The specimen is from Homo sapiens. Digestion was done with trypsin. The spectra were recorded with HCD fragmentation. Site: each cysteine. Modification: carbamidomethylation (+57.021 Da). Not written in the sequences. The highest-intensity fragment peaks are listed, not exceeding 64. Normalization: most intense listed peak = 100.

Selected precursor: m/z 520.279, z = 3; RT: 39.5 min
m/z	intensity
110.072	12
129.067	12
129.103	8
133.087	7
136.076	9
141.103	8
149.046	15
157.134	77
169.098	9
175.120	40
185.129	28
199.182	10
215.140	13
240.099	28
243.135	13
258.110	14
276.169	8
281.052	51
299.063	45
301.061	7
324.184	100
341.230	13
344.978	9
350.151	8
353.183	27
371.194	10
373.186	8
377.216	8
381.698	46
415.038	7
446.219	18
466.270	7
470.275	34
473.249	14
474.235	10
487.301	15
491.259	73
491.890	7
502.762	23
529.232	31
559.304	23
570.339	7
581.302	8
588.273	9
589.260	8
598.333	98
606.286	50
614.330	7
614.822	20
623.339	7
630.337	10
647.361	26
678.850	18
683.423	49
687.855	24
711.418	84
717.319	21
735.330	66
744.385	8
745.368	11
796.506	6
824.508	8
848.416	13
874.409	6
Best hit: RALEQLLEN(deam)NTTR
Posterior probability: 99%
PTMs: deamidation on N9; Chemical formula: C64H111N21O24; Monoisotopic mass: 1557.8111 Da; Intensity explained: 45%; Bond coverage: 10 of 12; Source protein: Zinc finger FYVE domain-containing protein 1 (ZFYVE1, Q9HBF4); Protein positions: 376-388; Residues the ladder does not order: R1-L3
Marked peaks:
175.120: y1+
276.169: y2+
341.230: b3+
353.183: int(LEQ-H2O)
371.194: int(LEQ)
377.216: y3+
470.275: b4+
473.249: y4-H2O+
474.235: y4-NH3+
491.259: y4+
570.339: a5+
581.302: b5-NH3+
588.273: y5-H2O+
589.260: y5-NH3+
598.333: b5+
606.286: y5+
683.423: a6+
711.418: b6+
717.319: y6-H2O+
735.330: y6+
796.506: a7+
824.508: b7+
848.416: y7+